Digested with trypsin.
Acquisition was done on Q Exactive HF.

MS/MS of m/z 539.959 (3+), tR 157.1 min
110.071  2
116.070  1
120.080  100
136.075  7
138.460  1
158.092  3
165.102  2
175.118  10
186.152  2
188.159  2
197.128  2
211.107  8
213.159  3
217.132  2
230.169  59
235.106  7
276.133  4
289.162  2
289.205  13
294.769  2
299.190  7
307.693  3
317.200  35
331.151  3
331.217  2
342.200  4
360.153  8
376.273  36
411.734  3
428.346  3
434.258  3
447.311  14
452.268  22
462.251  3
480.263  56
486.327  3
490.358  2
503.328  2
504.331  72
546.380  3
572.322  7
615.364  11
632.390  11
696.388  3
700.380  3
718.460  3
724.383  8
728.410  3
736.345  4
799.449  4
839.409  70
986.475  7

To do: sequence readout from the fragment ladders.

Given a precursor m/z of 539.959 and a charge of 3+, the neutral mass equals 1616.855 Da.

y ions in order from the C-terminus, measured from water plus a proton (19.018):
y1 376.273: +357.255 = K(+229.16)
y2 447.311: +71.038 = A
y3 504.331: +57.020 = G
y4 632.390: +128.059 = Q
What is left from the last y ion to MH+: 985.47 = a gap that this step does not resolve

b ladder as read from the N-terminus, with a proton (1.007) as the base:
b1 317.200: +316.193 = S with the terminal +229.16
b2 480.263: +163.063 = Y
b4 724.383: +244.120 = a gap that fits F + P, or L/I + M (order open)
b5 839.409: +115.026 = D
b6 986.475: +147.066 = F

Reading, N- to C-terminus: (tmt)-SY<gap 244.120>DFQGAK(tmt) (unresolved stretches are given as masses).

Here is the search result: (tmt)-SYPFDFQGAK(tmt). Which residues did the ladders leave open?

PF accounts for the 244.120 gap (calc. 244.121).
Peptide mass: 1616.860 Da (calculated).

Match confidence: confident
Assignments: 376.273 [y1 +K(tmt)]; 447.311 [y2 +A]; 504.331 [y3 +G]; 632.390 [y4 +Q]; 317.200 [b1 +(tmt)-S]; 480.263 [b2 +Y]; 724.383 [b4 +PF]; 839.409 [b5 +D]; 986.475 [b6 +F]; 615.364 [y4-NH3]; 462.251 [b2-H2O]; 289.205 [a1]; 452.268 [a2]; 696.388 [a4]; 276.133 [internal FQ]; 360.153 [internal PFD]; 120.080 [immonium F]; 136.075 [immonium Y]; 230.169 [intact tag]